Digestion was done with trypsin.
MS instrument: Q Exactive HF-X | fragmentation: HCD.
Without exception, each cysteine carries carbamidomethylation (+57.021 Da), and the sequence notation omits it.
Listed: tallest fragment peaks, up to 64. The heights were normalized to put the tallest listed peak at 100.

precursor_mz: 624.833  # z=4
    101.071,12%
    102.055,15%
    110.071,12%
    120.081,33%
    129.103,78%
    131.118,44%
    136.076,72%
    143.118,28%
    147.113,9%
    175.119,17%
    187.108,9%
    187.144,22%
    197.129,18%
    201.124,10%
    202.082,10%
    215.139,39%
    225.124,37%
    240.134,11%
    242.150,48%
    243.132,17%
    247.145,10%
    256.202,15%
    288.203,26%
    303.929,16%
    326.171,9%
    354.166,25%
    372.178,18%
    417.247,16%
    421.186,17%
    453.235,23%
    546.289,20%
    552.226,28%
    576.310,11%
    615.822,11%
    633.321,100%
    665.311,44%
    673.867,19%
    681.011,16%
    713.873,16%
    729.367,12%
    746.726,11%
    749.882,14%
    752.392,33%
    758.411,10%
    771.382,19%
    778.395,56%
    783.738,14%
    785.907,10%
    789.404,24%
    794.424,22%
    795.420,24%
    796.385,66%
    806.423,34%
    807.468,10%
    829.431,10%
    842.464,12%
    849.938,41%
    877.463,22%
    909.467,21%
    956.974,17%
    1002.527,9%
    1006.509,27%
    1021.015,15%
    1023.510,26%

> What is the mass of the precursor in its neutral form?
The m/z less the proton mass (1.00728), all multiplied by 4, is 2495.303 Da.

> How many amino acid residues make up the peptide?
20 residues.

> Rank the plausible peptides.
#1 LQTLKEELDFQKNIYSEELR - high, 99%

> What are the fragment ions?
175.119 [y1 +R], 288.203 [y2 +L], 417.247 [y3 +E], 546.289 [y4 +E], 633.321 [y5 +S], 796.385 [y6 +Y], 909.467 [y7 +I], 1023.510 [y8 +N], 576.310 [y9^2 +K], 713.873 [y11^2 +FQ], 771.382 [y12^2 +D], 956.974 [y15^2 +EEL], 1021.015 [y16^2 +K], 681.011 [y16^3], 752.392 [y18^3 +TL], 242.150 [b2 +LQ], 842.464 [b7], 794.424 [b13^2], 225.124 [b2-NH3], 326.171 [b3-NH3], 785.907 [b13-NH3^2], 187.144 [internal TL-CO], 197.129 [internal TL-H2O], 215.139 [internal TL], 101.071 [Imm-Q], 102.055 [Imm-E], 120.081 [Imm-F], 136.076 [Imm-Y]
Likely also present: ELEVLLMCNK (2+, m/z 624.82): 147.113 [y1], 243.132 [b2], 372.178 [b3], 421.186 [y3], 552.226 [y4], 665.311 [y5], 778.395 [y6], 877.463 [y7], 1006.509 [y8]